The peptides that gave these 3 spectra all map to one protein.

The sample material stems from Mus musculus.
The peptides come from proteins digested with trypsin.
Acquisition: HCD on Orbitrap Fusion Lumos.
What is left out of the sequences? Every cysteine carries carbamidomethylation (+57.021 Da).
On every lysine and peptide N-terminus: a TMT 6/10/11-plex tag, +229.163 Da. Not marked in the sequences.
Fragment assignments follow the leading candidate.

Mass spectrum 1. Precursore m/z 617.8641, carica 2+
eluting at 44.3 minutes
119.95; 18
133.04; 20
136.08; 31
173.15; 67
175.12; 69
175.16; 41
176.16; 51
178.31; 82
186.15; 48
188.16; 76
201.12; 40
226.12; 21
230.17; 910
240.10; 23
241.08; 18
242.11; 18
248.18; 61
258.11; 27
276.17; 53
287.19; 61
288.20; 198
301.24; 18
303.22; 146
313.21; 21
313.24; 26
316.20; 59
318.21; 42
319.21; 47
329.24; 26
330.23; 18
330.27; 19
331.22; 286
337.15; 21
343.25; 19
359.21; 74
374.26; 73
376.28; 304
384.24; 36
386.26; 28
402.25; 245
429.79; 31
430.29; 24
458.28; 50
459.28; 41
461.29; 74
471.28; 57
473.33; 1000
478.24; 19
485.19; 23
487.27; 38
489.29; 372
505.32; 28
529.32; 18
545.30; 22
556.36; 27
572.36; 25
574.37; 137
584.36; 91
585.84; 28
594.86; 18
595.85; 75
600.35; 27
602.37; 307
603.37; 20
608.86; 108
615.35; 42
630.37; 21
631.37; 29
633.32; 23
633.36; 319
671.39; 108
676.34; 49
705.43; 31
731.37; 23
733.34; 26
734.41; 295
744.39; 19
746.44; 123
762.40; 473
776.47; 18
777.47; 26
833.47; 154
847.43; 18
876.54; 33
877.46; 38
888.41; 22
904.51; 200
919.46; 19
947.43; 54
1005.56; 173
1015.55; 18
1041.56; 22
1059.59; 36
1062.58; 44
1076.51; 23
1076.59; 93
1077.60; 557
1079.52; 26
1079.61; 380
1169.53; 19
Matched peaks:
ion	m/z
y1	376.28
y2	473.33
y3	633.36
y4	746.44
y5	833.47
y6	904.51
b1	331.22
b2	402.25
b3	489.29
b4	602.37
b5	762.40
y3-H2O	615.35
b2-H2O	384.24
b3-H2O	471.28
b4-H2O	584.36
b5-H2O	744.39
a1	303.22
a2	374.26
a3	461.29
a4	574.37
a5	734.41
precursor-H2O 2+	608.86
internal SL	201.12
imm(C(cam))	133.04
whole tag	230.17
Peptide call: TASLCPK, 99%

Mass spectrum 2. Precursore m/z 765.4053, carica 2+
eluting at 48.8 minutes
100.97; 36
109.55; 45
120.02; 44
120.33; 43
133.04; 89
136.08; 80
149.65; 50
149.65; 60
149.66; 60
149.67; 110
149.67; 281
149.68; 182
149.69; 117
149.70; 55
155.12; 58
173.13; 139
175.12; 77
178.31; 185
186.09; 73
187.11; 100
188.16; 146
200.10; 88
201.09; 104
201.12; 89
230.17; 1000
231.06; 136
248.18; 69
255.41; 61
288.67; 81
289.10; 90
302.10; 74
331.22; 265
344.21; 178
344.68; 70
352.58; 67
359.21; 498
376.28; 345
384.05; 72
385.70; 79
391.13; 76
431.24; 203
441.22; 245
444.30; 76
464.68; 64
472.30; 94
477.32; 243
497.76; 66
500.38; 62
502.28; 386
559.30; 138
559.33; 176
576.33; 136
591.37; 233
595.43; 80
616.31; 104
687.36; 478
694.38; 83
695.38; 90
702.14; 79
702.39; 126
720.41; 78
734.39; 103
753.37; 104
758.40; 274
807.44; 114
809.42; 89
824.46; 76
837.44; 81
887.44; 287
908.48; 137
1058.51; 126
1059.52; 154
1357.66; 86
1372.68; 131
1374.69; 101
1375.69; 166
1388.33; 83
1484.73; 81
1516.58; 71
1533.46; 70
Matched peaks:
ion	m/z
y1	376.28
y2	477.32
y4	694.38
y7	1058.51
b1	359.21
b2	472.30
b3	559.33
a1	331.22
a2	444.30
imm(C(cam))	133.04
imm(Y)	136.08
whole tag	230.17
y7 iso1	1059.52
Peptide call: EISYNGCTK, 98%

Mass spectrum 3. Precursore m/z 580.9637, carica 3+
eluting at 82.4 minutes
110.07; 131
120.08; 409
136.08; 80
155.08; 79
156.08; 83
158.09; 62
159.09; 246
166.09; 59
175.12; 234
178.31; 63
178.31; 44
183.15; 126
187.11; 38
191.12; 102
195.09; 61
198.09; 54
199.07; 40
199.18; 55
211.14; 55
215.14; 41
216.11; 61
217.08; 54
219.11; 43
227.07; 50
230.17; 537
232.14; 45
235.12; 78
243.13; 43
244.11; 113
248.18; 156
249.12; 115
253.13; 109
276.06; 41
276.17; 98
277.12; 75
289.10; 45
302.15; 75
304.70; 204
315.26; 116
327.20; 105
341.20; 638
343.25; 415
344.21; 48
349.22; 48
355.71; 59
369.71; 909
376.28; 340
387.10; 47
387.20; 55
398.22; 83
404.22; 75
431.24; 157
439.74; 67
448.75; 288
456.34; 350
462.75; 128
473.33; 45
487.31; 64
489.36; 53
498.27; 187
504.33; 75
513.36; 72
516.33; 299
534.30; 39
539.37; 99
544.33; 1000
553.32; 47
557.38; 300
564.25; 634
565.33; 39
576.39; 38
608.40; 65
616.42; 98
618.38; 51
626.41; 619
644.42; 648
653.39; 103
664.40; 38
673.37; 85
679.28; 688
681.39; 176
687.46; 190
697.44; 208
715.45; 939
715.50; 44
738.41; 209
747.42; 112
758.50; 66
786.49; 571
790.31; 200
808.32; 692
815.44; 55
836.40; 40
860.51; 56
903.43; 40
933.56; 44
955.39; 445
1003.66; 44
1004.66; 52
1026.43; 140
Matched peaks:
ion	m/z
y1	175.12
y2	276.17
y3	404.22
y4	564.25
y5	679.28
y6	808.32
y7	955.39
y8	1026.43
b1	343.25
b2	456.34
b3	557.38
b4	644.42
b5	715.45
b6	786.49
b7	933.56
y1-NH3	158.09
y3-NH3	387.20
y6-H2O	790.31
b3-H2O	539.37
b4-H2O	626.41
b5-H2O	697.44
a1	315.26
a4	616.42
a5	687.46
a6	758.50
internal AF-CO	191.12
internal LT	215.14
internal AF	219.11
internal FE-CO	249.12
internal DC	276.06
internal FE	277.12
internal CQ	289.10
imm(F)	120.08
whole tag	230.17
Peptide call: LLTSAAFEDCQTR, 99%

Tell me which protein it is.
Mucin-2 (Muc2, Q80Z19).